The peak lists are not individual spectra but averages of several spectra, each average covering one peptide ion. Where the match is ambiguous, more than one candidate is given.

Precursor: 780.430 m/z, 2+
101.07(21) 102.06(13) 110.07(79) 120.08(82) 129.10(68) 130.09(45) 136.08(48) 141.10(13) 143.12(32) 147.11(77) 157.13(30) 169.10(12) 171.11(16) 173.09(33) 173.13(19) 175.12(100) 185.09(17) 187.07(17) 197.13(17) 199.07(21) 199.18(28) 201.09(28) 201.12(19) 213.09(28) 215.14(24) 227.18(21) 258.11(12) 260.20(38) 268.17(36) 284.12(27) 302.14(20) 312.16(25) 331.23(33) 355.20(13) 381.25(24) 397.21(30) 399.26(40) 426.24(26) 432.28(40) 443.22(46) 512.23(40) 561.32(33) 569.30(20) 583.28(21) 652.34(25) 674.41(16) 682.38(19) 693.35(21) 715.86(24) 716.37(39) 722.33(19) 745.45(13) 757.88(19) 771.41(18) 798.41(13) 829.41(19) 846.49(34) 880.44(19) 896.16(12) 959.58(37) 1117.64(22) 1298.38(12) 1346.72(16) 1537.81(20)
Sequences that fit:
- [+27.9949]-TAIESALTALETALK | fairly high
- T[+27.9949]AIESALTALETALK | very low
- TAIES[+27.9949]ALTALETALK | very low
Mods: formylation on the N-terminus; Chemical formula: C68H118N16O25; Calculated monoisotopic mass: 1558.8454 Da; Bonds covered: 11 of 14; Residues the ladder does not order: T1-A2, I3-E4, S5-A6
Matched peaks for the first candidate:
a1: 102.06
y1-H2O: 129.10
y1-NH3: 130.09
y1: 147.11
a2: 173.09
b2: 201.09
y2: 260.20
int. ETA-H2O: 284.12
int. ETA: 302.14
y3: 331.23
int. LTAL: 399.26
y4: 432.28
b4: 443.22
b5-H2O: 512.23
y5: 561.32
b6-H2O: 583.28
y6: 674.41
y7: 745.45
y8: 846.49
y9: 959.58
y11: 1117.64

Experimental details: Sampled organism(s): Escherichia coli. Frag. method: HCD.